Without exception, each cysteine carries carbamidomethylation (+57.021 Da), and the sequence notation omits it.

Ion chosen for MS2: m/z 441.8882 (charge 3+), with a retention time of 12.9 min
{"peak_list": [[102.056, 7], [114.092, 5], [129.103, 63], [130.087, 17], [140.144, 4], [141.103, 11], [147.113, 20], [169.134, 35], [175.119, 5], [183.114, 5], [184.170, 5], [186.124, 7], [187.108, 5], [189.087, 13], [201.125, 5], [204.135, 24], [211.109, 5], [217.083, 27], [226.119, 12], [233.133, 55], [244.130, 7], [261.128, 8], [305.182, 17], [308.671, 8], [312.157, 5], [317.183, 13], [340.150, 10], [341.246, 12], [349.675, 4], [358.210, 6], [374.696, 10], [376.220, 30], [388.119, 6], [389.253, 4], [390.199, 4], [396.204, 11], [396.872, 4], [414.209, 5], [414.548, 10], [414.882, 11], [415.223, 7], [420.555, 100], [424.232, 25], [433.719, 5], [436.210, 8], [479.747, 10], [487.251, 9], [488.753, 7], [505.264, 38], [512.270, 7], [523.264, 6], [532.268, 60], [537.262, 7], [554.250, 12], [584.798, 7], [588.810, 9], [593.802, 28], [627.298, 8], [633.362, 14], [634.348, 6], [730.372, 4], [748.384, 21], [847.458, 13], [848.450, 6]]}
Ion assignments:
- y1 +K, 147.11
- y2 +G, 204.14
- y3 +T, 305.18
- y4 +A, 376.22
- y5 +E, 505.26
- y6 +K, 633.36
- y6++, 317.18
- y7 +D, 748.38
- y7++, 374.70
- y8 +V, 847.46
- y8++, 424.23
- y9++ +E, 488.75
- y10++ +S, 532.27
- y11++ +I, 588.81
- b2 +M(ox)I, 261.13
- y1-H2O, 129.10
- y1-NH3, 130.09
- y2-H2O, 186.12
- y2-NH3, 187.11
- y4-H2O, 358.21
- y5-H2O, 487.25
- y5-H2O++, 244.13
- y6-NH3++, 308.67
- y7-H2O, 730.37
- y8-H2O++, 415.22
- y9-H2O++, 479.75
- y10-H2O++, 523.26
- b5-CH4SO, 512.27
- b6-CH4SO, 627.30
- a2, 233.13
- precursor-CH4SO+++, 420.56
- precursor-NH3+++, 436.21
- IS-H2O internal, 183.11
- SE-CO internal, 189.09
- IS internal, 201.13
- SE internal, 217.08
- imm(E), 102.06
Top hit: M(ox)ISEVDKEATGK (confidence 0.99)
Elemental formula: C54H94N14O22S
Mass error: +3.0 ppm
Share of listed intensity explained: 74%
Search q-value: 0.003
Protein: Centrin-1 (Cetn1, P41209)
Protein positions: 72-83
Protein's organism: Mus musculus
Measured neutral mass: 1322.643 Da

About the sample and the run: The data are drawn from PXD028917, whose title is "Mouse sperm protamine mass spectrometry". Taxon: Mus musculus. Experimental condition: material: sperm; extract: acid-extracted protein, gel band of protamine 1 and 2. Proteolysis was carried out with trypsin. The instrument in this experiment was Q Exactive.